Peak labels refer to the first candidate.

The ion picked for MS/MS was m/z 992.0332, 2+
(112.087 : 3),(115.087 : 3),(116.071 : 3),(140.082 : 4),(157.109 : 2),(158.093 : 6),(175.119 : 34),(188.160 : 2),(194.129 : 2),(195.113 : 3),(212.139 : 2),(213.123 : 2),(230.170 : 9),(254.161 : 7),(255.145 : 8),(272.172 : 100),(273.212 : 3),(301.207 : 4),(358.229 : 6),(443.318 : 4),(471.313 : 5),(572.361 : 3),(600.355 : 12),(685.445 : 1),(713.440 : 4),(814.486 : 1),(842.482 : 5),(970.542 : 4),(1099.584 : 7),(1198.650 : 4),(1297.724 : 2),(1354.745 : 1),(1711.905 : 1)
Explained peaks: 175.119 is y1 | 272.172 is y2 | 301.207 is b1 | 358.229 is b2 | 471.313 is b3 | 600.355 is b4 | 713.440 is b5 | 842.482 is b6 | 970.542 is b7 | 1099.584 is b8 | 1198.650 is b9 | 1297.724 is b10 | 1354.745 is b11 | 1711.905 is b14 | 157.109 is y1-18 | 158.093 is y1-17 | 254.161 is y2-18 | 255.145 is y2-17 | 273.212 is a1 | 443.318 is a3 | 572.361 is a4 | 685.445 is a5 | 814.486 is a6 | 112.087 is R-17 immonium | 230.170 is intact tag
Peptide matches:
1) (+229.16)-AGLELEQEVVGLEDPR (prob. 0.99)
Modifications: a TMT 6/10/11-plex tag on the N-terminus
Elemental formula: C83[13C]4H144N21[15N]O30
Theoretical neutral mass: 1982.0523 Da
Mass error: -0.2 ppm
Matched intensity: 92%
Backbone bonds with an ion: 13 of 15
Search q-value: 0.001
From protein: Nestin (Nes, Q6P5H2)
Residues: 1354-1369
Organism: Mus musculus
Neutral mass: 1982.052 Da

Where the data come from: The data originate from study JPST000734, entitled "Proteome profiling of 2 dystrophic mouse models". Species: Mus musculus. Sample details: strain: C57BL/6 background; material: tibialis anterior muscle; health: mixed: healthy and Duchenne muscular dystrophy models; multiplexed genotypes: wild type, mdx, mdx52 (3 mice each); fraction: IEF fraction 09. Enzymatic digestion was performed using trypsin. Note that the data were acquired on Q Exactive with HCD fragmentation.